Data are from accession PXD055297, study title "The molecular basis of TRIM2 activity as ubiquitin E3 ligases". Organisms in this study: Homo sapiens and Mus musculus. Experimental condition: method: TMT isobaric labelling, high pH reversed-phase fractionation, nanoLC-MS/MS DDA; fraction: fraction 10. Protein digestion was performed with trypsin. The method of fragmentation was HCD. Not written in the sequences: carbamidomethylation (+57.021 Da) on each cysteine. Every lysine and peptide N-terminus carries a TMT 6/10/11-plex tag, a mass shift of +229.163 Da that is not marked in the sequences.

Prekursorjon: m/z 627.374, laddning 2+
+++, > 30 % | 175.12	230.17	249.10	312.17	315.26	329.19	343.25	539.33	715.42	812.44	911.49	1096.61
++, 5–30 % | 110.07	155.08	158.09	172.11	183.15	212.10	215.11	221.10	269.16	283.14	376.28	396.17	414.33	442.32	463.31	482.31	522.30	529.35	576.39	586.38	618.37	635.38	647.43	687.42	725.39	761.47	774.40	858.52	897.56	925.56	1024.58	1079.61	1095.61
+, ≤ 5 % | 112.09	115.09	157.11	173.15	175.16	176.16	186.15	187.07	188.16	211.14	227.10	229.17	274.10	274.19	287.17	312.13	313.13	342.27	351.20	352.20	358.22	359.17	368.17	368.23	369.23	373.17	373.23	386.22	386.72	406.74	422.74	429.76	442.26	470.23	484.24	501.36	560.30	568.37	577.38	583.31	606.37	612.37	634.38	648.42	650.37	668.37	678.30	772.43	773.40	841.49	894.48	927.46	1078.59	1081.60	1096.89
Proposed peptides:
  IVSGEPLPGR (99%)
Monoisotopic mass: 1252.7342 Da | Bonds covered: 7 of 9 | Protein match: La-related protein 7 (Larp7, Q05CL8) | Organism: Mus musculus | Observed mass: 1252.733 Da
Fragment annotation:
| m/z | ion |
|---|---|
| 112.09 | R-NH3 immonium |
| 155.08 | internal-PG |
| 157.11 | y1-H2O |
| 158.09 | y1-NH3 |
| 175.12 | y1 |
| 183.15 | internal-PL-CO |
| 187.07 | internal-GE |
| 211.14 | internal-PL |
| 215.11 | y2-NH3 |
| 227.10 | internal-EP |
| 230.17 | cleaved tag |
| 274.10 | internal-SGE |
| 312.17 | y3-NH3 |
| 315.26 | a1 |
| 329.19 | y3 |
| 343.25 | b1 |
| 373.17 | internal-VSGE |
| 414.33 | a2 |
| 442.32 | b2 |
| 501.36 | a3 |
| 522.30 | y5-NH3 |
| 529.35 | b3 |
| 539.33 | y5 |
| 568.37 | b4-H2O |
| 586.38 | b4 |
| 618.37 | parent-H2O++ |
| 650.37 | y6-H2O |
| 668.37 | y6 |
| 687.42 | a5 |
| 715.42 | b5 |
| 725.39 | y7 |
| 897.56 | a7 |
| 911.49 | y9 |
| 925.56 | b7 |